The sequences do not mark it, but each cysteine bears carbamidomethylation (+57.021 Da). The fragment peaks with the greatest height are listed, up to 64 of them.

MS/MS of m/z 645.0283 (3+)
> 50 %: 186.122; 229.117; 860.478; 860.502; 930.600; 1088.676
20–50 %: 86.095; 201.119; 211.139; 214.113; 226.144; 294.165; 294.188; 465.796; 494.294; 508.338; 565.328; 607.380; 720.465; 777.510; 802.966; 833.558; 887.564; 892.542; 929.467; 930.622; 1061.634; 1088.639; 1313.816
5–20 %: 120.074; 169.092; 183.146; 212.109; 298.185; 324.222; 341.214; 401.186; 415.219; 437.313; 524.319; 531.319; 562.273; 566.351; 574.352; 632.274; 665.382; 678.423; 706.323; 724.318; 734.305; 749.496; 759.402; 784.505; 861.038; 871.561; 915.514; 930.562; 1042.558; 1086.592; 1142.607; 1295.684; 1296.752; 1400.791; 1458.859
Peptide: NVDGFSPKPVTLLASLFK [99%]
Mods: none | Theoretical neutral mass: 1932.0720 Da | Matched intensity: 30% | Protein's organism: Homo sapiens | Measured neutral mass: 1932.063 Da
Annotation: 86.095 imm L/I | 186.122 a2+ | 494.294 y4+ | 565.328 y5+ | 678.423 y6+ | 802.966 y15++ | 860.478 y16++ | 892.542 y8+ | 1088.676 y10+ | 1142.607 b11+ | 1313.816 y12+

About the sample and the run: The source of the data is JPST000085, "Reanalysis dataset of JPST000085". Source species: Homo sapiens. Deep single-shot proteome profiling of a human induced pluripotent stem cell line using a two-meter monolithic silica C18 capillary column without prefractionation. There are no experimental groups; runs appear to be repeated analyses of three samples. The sample was digested using trypsin. Analysis was carried out on TripleTOF 5600.